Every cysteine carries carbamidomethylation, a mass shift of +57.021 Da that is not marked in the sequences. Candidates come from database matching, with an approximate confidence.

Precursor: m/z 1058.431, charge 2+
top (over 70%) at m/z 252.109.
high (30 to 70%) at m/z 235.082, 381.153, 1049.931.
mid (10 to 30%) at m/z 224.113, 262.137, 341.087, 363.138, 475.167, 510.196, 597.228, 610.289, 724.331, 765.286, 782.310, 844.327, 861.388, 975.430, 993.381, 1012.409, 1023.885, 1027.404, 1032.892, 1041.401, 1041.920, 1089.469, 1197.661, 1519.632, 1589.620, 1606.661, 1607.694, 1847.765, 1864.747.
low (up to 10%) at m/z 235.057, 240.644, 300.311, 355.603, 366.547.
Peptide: NHEESNANMNNHNSFNDK
Certainty: confident
Not ruled out: n/a
Monoisotopic mass: 2114.8460 Da | Matched intensity: 71% | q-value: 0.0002 | Neutral mass: 2114.847 Da | Order taken from the database: N1-H2, N6-A7, N8-M9, S14-N16, D17-K18
Ion assignments: {"y2": 262.137, "y5": 610.289, "y6": 724.331, "y7": 861.388, "y8": 975.430, "y9": 1089.469, "y13": 1519.632, "y14": 1606.661, "y16": 1864.747, "b2": 252.109, "b3": 381.153, "b4": 510.196, "b5": 597.228, "b7": 782.310, "b9": 1027.404, "y14-17": 1589.620, "b2-17": 235.082, "b3-18": 363.138, "b7-17": 765.286, "a2": 224.113, "precursor-17(2+)": 1049.931}

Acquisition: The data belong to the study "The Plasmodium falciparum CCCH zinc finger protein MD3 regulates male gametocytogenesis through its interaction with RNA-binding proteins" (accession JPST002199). Recorded for this sample: organism: Plasmodium falciparum. The proteins were cleaved with trypsin. Peptide fragmentation: HCD.